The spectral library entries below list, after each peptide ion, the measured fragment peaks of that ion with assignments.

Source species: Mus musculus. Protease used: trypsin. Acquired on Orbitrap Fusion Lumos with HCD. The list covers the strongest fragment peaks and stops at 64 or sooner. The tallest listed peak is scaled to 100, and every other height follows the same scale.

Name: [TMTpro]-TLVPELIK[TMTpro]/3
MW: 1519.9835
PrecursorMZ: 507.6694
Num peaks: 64
110.071 7
119.049 3
120.081 17
136.076 45
178.257 22
178.267 9
199.108 23 PE-CO internal
199.180 6
227.103 50 PE internal
230.171 8
234.124 3
237.124 3
251.150 8
282.181 3
282.707 3 y2^2
305.214 11 intact tag
309.711 3
312.191 3
323.225 3
340.187 23 PEL internal
358.238 3
365.219 7
388.253 4
388.288 5
393.250 6
394.251 11
398.219 22
406.262 23 b1
410.181 3
421.994 4
425.276 3
450.318 6
451.320 100 y1
451.357 4
452.293 6 y5^2
475.319 3
479.340 6
491.350 8 a2
501.334 9 b2-H2O
512.288 3
518.346 3
519.347 70 b2
559.320 7
563.401 3
564.405 51 y2
565.365 4
567.309 12
590.420 15 a3
608.356 5
617.412 3
618.415 98 b3
632.430 3
658.389 4
677.488 25 y3
679.392 7
680.395 9
762.427 9
780.440 3
788.519 3 y4-H2O
806.530 9 y4
816.516 5 a5
844.510 33 b5
903.583 7 y5
957.592 4 b6
ID confidence: 0.99

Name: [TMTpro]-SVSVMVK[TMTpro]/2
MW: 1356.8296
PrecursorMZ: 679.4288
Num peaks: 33
173.149 2
175.156 2
178.258 2
222.157 2
230.171 33
232.177 4
248.195 1
305.215 17 intact tag
323.226 2
375.225 1
388.289 9
392.248 1 b1
434.295 1 y1-NH3
450.269 7
451.321 100 y1
550.390 1 y2
562.353 4
578.345 1 b3
580.364 24
590.349 6
633.426 2
643.411 2
644.396 2
661.423 6
674.755 1
677.420 2 b4
681.429 1 y3
684.167 1
808.459 2 b5
907.523 2 b6
1197.707 3
1202.731 1
1203.724 3
ID confidence: 0.90

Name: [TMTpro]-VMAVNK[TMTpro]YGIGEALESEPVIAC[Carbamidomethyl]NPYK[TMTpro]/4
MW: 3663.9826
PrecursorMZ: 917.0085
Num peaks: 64
136.075 7 immonium Y
169.133 20 PV-CO internal
178.263 25
197.128 24 PV internal
210.025 13
230.170 9
232.075 6 AC[Carbamidomethyl] internal
232.176 6
233.128 7
258.108 5 GEA internal
275.081 6 C[Carbamidomethyl]N internal
305.214 14 intact tag
310.213 9 PVI internal
348.256 8
356.222 16 y3^2
388.289 12
396.217 10
404.283 15 b1
418.297 11
450.317 4
451.320 47 y1
491.291 12
528.986 5
531.156 5
535.322 7 b2
565.364 9
606.359 14 b3
614.384 25 y2
624.370 5
626.391 25 b6^2
693.926 5
697.233 5
705.429 12 b4
707.922 30 b7^2
710.436 8
711.436 100 y3
736.432 29 b8^2
745.479 8
769.451 5
778.979 9
792.475 4
792.975 48 b9^2
819.467 6 b5
821.484 9 b10^2
825.480 21 y4
840.492 5
886.007 28 b11^2
895.862 7
921.526 45 b12^2
968.492 5 y5-NH3
978.070 28 b13^2
985.508 17 y5
1042.589 27 b14^2
1056.542 10 y6
1077.600 9 b15-NH3^2
1086.104 9 b15^2
1086.607 14 b15^2 13C
1136.631 9
1141.619 19 b16-H2O^2
1150.627 39 b16^2
1199.648 6
1249.188 8
1296.714 5 b19-NH3^2
1676.833 8
ID confidence: 0.99

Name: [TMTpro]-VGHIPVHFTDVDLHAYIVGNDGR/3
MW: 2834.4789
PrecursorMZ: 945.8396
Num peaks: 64
106.954 7
108.211 7
110.071 59 immonium H
113.432 8
139.570 9
141.108 8
149.103 15
149.111 13
149.121 18
149.129 32
149.139 46
149.148 100
149.159 50
149.168 31
149.177 16
149.186 20
149.195 14
149.204 12
158.964 25
159.092 9
163.199 10
175.119 17 y1
178.262 97
182.935 9
197.148 10
198.543 8
199.170 9
230.170 23
232.141 36 y2
248.194 12
265.130 14
299.686 27 b3^2
300.519 13
323.226 13
334.187 11 PVH internal
335.746 11
348.257 30
356.228 17 b4^2
404.283 24 b1
431.263 10
451.321 28
461.304 23 b2
475.098 10
518.232 14 y5
522.817 16 b7^2
570.371 17 a3
598.365 75 b3
617.299 16 y6
683.451 13 a4
711.451 58 b4
730.385 15 y7
761.931 15
811.440 27 b12^2
893.443 22 y8
901.335 12
907.569 29 b6
964.483 46 y9
1027.099 13
1101.544 35 y10
1186.625 13
1214.635 16 y11
1428.725 18 y13
1543.748 14 y14
1791.869 22 y16
ID confidence: 0.99